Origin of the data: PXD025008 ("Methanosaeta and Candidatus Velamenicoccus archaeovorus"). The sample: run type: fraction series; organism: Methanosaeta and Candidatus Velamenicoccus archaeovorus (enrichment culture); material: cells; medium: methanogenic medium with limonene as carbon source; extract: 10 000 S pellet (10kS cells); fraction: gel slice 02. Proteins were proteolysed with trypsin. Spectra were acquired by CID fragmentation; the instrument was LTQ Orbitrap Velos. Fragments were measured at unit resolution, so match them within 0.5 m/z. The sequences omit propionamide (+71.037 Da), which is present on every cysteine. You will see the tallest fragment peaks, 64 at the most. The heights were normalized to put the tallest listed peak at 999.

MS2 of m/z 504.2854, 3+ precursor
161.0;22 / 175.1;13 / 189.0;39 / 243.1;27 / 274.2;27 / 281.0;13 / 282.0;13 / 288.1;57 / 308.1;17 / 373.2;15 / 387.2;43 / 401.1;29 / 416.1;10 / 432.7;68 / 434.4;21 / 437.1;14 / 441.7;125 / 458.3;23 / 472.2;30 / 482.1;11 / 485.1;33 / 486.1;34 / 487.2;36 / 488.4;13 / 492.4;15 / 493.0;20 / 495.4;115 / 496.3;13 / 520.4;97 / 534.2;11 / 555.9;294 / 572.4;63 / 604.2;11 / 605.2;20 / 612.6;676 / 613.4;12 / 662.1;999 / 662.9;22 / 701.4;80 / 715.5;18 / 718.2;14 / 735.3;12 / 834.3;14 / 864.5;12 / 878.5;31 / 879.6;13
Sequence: GMVLAATGSITPHKK
Estimated probability: 99%
Other contenders: none close
Modified residues: none | Molecular formula: C66H115N19O19S | Monoisotopic mass: 1509.8337 Da | Bond coverage: 6 of 14 | Measured neutral mass: 1509.834 Da
What each peak is: [(161.0, "a2"), (189.0, "b2"), (288.1, "b3"), (401.1, "b4"), (434.4, "y8 2+"), (441.7, "y13 3+"), (472.2, "b5"), (520.4, "y10 2+"), (555.9, "y11 2+"), (612.6, "y12 2+"), (662.1, "y13 2+"), (701.4, "b8")]